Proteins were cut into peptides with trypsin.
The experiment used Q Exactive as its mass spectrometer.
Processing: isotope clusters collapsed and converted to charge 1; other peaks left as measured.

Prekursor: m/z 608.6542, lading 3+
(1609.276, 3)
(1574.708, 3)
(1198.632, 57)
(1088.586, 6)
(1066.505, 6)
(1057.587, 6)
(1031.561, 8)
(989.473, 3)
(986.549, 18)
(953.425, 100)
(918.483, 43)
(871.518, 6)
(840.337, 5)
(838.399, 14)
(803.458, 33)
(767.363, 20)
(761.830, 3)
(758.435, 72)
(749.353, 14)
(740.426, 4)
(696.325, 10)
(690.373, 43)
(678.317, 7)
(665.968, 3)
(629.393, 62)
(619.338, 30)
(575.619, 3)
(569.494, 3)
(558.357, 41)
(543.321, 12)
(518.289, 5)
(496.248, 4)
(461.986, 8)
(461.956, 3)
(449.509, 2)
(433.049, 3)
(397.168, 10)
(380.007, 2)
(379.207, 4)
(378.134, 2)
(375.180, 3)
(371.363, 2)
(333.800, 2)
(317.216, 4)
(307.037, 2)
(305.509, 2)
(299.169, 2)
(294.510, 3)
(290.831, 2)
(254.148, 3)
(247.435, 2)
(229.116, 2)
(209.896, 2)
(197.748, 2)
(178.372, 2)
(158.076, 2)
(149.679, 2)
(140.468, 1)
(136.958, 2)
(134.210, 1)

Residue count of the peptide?
The peptide is 18 residues long.

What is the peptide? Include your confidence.
IHQDTTAADLEAGALGLK
Conf.: very high, 99%

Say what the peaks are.
y3 at 317.216 | y6 at 558.357 | y7 at 629.393 | y8 at 758.435 | y9 at 871.518 | y10 at 986.549 | y11 at 1057.587 | b3 at 379.207 | b6 at 696.325 | b7 at 767.363 | b8 at 838.399 | b9 at 953.425 | b10 at 1066.505 | y8-H2O at 740.426 | b6-H2O at 678.317 | b7-H2O at 749.353 | b7-H2O++ at 375.180 | internal DL at 229.116 | internal GALG at 299.169